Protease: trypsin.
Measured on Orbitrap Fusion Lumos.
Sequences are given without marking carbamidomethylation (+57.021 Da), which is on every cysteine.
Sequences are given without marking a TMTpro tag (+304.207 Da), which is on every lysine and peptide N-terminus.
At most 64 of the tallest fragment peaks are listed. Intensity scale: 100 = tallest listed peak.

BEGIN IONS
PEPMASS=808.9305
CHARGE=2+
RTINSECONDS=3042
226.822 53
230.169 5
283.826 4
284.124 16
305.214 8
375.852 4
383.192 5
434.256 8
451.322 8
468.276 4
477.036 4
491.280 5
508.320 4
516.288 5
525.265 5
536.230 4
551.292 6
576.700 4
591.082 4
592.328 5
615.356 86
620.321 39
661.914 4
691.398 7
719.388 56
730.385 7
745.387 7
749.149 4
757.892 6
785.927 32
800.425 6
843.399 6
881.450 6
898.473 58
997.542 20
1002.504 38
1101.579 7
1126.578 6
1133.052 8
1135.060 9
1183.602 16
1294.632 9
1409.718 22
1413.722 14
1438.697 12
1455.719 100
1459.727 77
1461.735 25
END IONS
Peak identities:
y5	516.288
y6	615.356
y7	730.385
y9	898.473
y10	997.542
y11	1126.578
y12	1183.602
b1	434.256
b2	491.280
b3	620.321
b4	719.388
b7	1002.504
b8	1101.579
y9-NH3	881.450
a3	592.328
a4	691.398
parent-NH3++	800.425
internal PAD	284.124
internal GEVP	383.192
internal PADVAA	525.265
whole tag	305.214
Proposed peptide: T(+27.99)GEVPADVAAQAR
Estimated confidence: 90%
Mods: formylation on T1; Bonds covered: 7 of 12; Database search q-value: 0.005; Residues the ladder does not order: P5-A6, A9-R13